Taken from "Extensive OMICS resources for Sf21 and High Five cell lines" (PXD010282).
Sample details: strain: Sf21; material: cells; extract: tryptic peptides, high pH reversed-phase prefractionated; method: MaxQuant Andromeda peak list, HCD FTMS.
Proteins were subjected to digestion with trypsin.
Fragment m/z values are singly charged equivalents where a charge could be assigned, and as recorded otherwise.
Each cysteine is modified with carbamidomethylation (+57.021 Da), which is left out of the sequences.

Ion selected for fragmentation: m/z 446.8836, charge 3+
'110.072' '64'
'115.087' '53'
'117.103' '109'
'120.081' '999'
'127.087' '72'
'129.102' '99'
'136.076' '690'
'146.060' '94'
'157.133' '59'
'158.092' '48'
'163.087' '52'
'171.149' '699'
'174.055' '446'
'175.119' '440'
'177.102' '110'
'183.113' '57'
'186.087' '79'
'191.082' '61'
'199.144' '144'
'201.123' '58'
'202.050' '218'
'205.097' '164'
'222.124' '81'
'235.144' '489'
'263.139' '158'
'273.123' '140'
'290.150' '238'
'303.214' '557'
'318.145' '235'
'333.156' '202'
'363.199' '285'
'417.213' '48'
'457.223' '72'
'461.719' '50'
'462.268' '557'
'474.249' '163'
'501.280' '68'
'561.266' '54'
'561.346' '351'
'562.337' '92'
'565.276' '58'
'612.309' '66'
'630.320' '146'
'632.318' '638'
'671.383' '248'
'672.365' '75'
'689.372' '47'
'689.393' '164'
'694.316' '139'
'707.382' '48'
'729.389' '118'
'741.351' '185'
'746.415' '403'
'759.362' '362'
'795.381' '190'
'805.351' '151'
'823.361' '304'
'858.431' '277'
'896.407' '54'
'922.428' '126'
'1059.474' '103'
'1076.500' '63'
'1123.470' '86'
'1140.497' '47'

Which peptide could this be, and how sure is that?
VVW[Dioxidation]VEEM[Oxidation]DKR
Probability correct: 90%

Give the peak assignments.
y1 (175.119) | y2 (303.214) | y4 (565.276) | y5 (694.316) | y6 (823.361) | y7 (922.428) | y7^2 (461.719) | y8 (1140.497) | b2 (199.144) | b3 (417.213) | y1-NH3 (158.092) | y4-CH4SO (501.280) | y5-CH4SO (630.320) | y6-CH4SO (759.362) | y6-H2O (805.351) | y7-CH4SO (858.431) | y8-CH4SO (1076.500) | y8-NH3 (1123.470) | a2 (171.149)

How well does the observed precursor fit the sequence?
Referenced to the computed m/z of 446.8835, the error is +0.3 ppm.

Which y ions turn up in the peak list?
y1, y2, y4, y5, y6, y7 and y8.